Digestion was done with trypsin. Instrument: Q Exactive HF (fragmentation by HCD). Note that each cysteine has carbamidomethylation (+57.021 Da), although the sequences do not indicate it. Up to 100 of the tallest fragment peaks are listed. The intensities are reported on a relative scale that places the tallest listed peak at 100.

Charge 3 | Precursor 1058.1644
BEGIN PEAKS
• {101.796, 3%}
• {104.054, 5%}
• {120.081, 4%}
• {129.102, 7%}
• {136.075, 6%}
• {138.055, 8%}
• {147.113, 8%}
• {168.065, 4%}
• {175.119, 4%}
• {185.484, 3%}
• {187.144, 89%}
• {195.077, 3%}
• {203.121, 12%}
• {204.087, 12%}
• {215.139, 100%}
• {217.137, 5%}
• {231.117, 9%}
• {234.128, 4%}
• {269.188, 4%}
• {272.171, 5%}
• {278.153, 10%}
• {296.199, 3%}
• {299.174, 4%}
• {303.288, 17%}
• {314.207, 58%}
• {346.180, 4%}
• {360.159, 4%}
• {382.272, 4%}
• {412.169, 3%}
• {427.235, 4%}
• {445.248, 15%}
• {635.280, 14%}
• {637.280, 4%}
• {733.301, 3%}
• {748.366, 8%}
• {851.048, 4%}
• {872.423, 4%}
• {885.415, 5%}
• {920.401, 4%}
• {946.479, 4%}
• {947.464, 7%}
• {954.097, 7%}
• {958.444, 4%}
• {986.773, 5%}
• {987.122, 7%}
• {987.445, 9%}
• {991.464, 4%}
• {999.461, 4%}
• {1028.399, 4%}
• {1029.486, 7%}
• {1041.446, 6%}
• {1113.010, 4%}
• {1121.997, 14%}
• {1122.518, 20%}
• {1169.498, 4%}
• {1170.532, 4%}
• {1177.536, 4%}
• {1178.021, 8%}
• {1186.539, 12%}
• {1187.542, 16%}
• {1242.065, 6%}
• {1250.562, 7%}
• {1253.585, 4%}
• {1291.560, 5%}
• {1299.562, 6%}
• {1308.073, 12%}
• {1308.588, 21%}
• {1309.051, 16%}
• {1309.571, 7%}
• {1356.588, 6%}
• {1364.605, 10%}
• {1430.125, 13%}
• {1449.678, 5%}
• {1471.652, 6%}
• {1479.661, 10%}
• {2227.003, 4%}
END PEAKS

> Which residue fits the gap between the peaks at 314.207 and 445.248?
The spacing comes out at 131.041. That corresponds to methionine (M), residue mass 131.040.

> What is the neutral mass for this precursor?
Neutral mass = 3 × (m/z − 1.00728) = 3171.471 Da.

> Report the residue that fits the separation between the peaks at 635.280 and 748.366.
Observed 113.086, residue mass 113.084, matched to leucine or isoleucine (L/I).

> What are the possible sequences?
{"TLVMLDEQGEQLDRVEEGMNHINQDMK": "99%"}

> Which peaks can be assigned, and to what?
104.05: imm M
129.10: y1-H2O
147.11: y1
187.14: a2
203.12: int. VM-CO
215.14: b2
231.12: int. VM
278.15: y2
296.20: b3-H2O
314.21: b3
360.16: int. MLD
427.24: b4-H2O
445.25: b4
635.28: y5
748.37: y6
885.42: y7
999.46: y8
1113.01: y19-H2O++
1122.00: y19++
1169.50: y10-H2O
1177.54: y20-NH3++
1187.54: y10
1242.07: y21-NH3++
1250.56: y21++
1299.56: y11-NH3
1308.07: y22++
1364.61: y23++
1430.13: y24++
1479.66: y25++

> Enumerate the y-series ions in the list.
y1, y2, y5, y6, y7, y8, y10, y19, y21, y22, y23, y24 and y25.

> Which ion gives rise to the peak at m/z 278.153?
What appears at m/z 278.153 is y2, namely the last 2 residues (MK), charge 1+.